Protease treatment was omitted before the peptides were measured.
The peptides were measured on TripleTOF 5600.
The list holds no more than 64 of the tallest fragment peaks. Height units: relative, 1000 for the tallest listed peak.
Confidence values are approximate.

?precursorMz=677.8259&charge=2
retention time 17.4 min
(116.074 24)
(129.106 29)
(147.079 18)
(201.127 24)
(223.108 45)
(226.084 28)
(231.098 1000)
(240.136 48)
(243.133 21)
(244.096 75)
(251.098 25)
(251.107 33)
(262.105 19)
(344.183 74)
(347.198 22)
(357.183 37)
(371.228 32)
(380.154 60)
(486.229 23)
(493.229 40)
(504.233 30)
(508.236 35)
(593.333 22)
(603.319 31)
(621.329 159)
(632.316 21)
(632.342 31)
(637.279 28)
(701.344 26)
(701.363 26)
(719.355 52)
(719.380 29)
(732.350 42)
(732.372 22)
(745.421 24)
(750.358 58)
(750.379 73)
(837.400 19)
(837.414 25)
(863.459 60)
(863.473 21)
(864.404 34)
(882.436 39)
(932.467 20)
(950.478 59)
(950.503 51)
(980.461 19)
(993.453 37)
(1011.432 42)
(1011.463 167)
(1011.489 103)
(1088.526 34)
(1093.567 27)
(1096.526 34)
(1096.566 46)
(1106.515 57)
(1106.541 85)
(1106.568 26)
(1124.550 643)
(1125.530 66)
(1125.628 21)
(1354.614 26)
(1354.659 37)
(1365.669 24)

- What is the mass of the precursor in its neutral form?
  Computed: 1353.637 Da. Method: (m/z − 1.00728) × 2.

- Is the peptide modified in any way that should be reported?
  No modifications to list.

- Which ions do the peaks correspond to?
  231.098 [y2 +PD]; 344.183 [y3 +L]; 980.461 [y8]; 262.105 [b3 +SSS]; 504.233 [b5 +LE]; 719.355 [b7 +KS]; 882.436 [b8 +Y]; 1011.463 [b9 +E]; 1124.550 [b10 +L]; 244.096 [b3-H2O]; 357.183 [b4-H2O]; 486.229 [b5-H2O]; 701.344 [b7-H2O]; 864.404 [b8-H2O]; 993.453 [b9-H2O]; 1106.541 [b10-H2O]; 147.079 [a2]; 1096.566 [a10]; 1354.659 [prec]; 201.127 [internal-SL]; 223.108 [internal-SY-CO]; 243.133 [internal-LE]; 251.107 [internal-SY]; 371.228 [internal-LEK]; 493.229 [internal-SYEL]; 508.236 [internal-EKSY]

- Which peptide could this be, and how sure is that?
  SSSLEKSYELPD
Confidence: confident, 99%